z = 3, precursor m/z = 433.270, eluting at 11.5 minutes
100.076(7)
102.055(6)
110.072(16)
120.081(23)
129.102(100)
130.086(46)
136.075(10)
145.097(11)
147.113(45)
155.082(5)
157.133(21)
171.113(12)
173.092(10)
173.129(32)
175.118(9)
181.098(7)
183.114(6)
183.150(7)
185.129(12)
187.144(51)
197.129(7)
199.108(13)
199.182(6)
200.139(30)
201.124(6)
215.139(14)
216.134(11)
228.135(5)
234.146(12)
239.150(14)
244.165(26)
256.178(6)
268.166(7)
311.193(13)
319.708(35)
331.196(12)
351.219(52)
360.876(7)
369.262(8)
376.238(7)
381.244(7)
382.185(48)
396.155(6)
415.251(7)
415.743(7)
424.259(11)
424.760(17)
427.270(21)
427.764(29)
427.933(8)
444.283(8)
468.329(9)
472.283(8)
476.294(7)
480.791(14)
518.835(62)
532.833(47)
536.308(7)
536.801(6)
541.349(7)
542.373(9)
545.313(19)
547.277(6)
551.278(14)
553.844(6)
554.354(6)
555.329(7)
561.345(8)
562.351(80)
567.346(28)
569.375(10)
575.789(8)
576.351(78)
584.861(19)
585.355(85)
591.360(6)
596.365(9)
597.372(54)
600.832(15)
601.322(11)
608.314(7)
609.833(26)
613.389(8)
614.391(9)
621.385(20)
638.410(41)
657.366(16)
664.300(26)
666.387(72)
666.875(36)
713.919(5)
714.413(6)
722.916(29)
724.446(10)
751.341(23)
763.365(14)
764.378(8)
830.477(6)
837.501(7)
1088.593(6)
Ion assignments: 102.06 = immonium E, 120.08 = b2-NH3++, 129.10 = y1-H2O, 130.09 = y1-NH3, 147.11 = y1, 216.13 = y2-H2O, 234.15 = y2, 239.15 = b2-NH3, 256.18 = b2, 351.22 = y6++, 369.26 = b3, 415.74 = y7++, 427.27 = p-H2O+++, 427.76 = b7++, 444.28 = y4, 468.33 = b4, 476.29 = b8++, 532.83 = b9++, 567.35 = b10-H2O++, 569.38 = a5, 576.35 = b10++, 591.36 = y10-NH3++, 597.37 = b5, 830.48 = y7, 837.50 = b7-NH3
Sequence: VRIVETRPLSK 99%
PTMs: none
Elemental formula: C57H104N18O16
Calculated mass: 1296.7878 Da
Explained intensity: 33%
Backbone bonds with an ion: 8 of 10
From protein: Small ribosomal subunit protein uS17 (rpsQ, B2UMT0)

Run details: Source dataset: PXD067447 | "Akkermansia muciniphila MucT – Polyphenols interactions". Sample organism: Akkermansia muciniphila ATCC BAA-835. The sample: strain: MucT (ATCC BAA-835); material: cells; medium: basal medium; treatment: vehicle control; time: 21 h. Cleaved with trypsin. For these measurements the instrument was Orbitrap Exploris 480 and fragmentation was done by HCD.